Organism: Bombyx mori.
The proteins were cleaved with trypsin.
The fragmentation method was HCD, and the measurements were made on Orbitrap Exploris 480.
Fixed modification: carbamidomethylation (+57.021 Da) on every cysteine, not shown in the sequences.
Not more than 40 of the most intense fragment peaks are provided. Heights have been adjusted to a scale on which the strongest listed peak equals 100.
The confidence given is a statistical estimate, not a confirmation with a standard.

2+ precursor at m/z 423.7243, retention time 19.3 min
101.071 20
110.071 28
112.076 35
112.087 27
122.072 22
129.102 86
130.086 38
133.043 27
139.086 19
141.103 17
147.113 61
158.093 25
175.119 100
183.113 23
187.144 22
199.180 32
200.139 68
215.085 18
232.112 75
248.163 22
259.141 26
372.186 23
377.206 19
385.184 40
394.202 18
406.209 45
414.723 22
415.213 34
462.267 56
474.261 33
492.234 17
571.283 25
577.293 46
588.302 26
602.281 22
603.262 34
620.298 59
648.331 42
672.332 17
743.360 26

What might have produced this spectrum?
(+42.01)-RADSVTR, 90%

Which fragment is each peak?
Imm-R-NH3	112.087
y1-NH3	158.093
y1	175.119
y2-NH3	259.141
b3	385.184
prec-H2O 2+	414.723
prec-NH3 2+	415.213
y4	462.267
b5	571.283
y5	577.293
y6	648.331
b6	672.332

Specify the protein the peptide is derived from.
Perilipin (692833, Q2F665), residues 113 to 119.

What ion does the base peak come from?
mz=175.119; ion=y1; description=the last residue (R), charge 1+

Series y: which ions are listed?
y1, y4, y5 and y6.

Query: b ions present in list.
b3, b5 and b6.